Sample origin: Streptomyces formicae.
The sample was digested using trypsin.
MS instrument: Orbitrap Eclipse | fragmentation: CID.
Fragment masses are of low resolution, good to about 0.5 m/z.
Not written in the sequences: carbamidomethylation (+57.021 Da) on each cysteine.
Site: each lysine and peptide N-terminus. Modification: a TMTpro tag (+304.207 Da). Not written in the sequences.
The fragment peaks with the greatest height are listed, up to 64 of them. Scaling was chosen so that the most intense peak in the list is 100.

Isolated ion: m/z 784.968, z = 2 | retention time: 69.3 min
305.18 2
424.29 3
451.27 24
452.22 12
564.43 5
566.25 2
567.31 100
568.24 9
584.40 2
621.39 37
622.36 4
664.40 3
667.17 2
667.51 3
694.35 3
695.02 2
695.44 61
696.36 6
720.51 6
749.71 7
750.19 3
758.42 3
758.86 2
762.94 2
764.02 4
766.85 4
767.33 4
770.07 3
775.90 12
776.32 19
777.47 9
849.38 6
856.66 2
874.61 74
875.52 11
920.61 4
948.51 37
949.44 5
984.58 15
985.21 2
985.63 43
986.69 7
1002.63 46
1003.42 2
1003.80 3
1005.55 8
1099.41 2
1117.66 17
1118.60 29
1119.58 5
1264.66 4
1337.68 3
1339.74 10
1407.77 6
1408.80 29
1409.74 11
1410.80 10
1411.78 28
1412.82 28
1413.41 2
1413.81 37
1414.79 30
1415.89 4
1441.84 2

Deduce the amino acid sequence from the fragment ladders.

Neutral precursor mass: 1567.921 Da, from m/z 784.968 at charge 2+.

y series, read from the C-terminus, starting from water plus a proton (19.018):
y1 451.27: +432.25 = K(+304.21)
y2 564.43: +113.16 = L/I
y3 621.39: +56.96 = G
y4 720.51: +99.12 = V
y5 777.47: +56.96 = G
y6 874.61: +97.14 = P
y7 1002.63: +128.02 = Q
y8 1117.66: +115.03 = D
Beyond the last y ion, up to the whole peptide (MH+): 451.27 = F with the terminal +304.21

Take a proton (1.007) as the start and read the b series from the N-terminus:
b2 567.31: +566.30 = possibly D + F, or D + M(+15.99), or M + M, or V + Y, after taking off the terminal +304.21 (order not shown)
b3 695.44: +128.13 = Q
b5 849.38: +153.94 = possibly G + P (order not shown)
b6 948.51: +99.13 = V
b7 1005.55: +57.04 = G
b8 1118.60: +113.05 = L/I
Spacing between the final b ion and MH+ minus water: 432.32 = K(+304.21)

FDQPGVGLK is the matched peptide, and its calculated mass is 1567.922 Da. The masses do not tell L from I, so that choice is not read from the ladders.

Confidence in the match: secure
Peak identities: b_2 = 567.31; y_6 = 874.61; b_3 = 695.44; y_7 = 1002.63; y_7-NH3 = 985.63; y_3 = 621.39; b_6 = 948.51; b_8 = 1118.60; y_1 = 451.27; y_8 = 1117.66; y_7-H2O = 984.58; precursor-H2O++ = 775.90; y_6 isotope = 875.52; b_2 isotope = 568.24; y_5 = 777.47; b_7 = 1005.55; y_7-NH3 isotope = 986.69; y_4 = 720.51; b_3 isotope = 696.36; b_5 = 849.38; b_6 isotope = 949.44; b_8 isotope = 1119.58; y_2 = 564.43; a_6 = 920.61; y_3 isotope = 622.36; a_1 = 424.29; a_3 = 667.51; y_6-H2O = 856.66